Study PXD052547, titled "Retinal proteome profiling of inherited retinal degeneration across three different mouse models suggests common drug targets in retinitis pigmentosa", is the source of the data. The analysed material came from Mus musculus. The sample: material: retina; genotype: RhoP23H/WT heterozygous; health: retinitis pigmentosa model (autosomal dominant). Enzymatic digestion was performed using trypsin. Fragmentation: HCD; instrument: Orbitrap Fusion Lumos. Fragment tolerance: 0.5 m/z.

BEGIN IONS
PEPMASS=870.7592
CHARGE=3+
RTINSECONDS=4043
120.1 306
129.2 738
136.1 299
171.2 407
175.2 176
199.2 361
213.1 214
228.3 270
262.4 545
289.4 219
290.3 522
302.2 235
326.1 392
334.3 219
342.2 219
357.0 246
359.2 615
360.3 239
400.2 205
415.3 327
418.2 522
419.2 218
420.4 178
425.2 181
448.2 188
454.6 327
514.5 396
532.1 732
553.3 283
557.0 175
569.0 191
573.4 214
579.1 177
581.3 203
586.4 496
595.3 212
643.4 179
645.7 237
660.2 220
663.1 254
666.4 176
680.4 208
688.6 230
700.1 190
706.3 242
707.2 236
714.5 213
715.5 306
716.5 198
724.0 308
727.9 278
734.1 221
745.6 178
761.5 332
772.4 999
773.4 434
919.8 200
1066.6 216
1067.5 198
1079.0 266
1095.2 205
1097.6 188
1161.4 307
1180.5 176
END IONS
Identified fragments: y1 (175.2); y2 (262.4); y3 (359.2); y5 (586.4); y6 (715.5); y7 (772.4); y9 (1066.6); y15+++ (573.4); b3 (418.2); b5 (706.3); b11++ (666.4); b15++ (919.8); y3-NH3 (342.2); y12-H2O++ (688.6); b3-H2O (400.2); F immonium (120.1); y7 iso1 (773.4)
Best candidate: C[+57.0215]EQC[+57.0215]QSVVKPDIVFFGENLPSR picked at isotope +1 - 90%
Elemental formula: C113H177N31O36S2
Calculated mass: 2608.2414 Da
Cleavages seen: 11 of 21
From protein: NAD-dependent protein deacetylase sirtuin-2 (Sirt2, Q8VDQ8)
Position in protein: 221-242
Neutral mass: 2609.256 Da (M+1 peak)
Residues the ladder does not order: C1-Q3, C4-Q5, S6-V7, V8-D11, I12-V13, N18-L19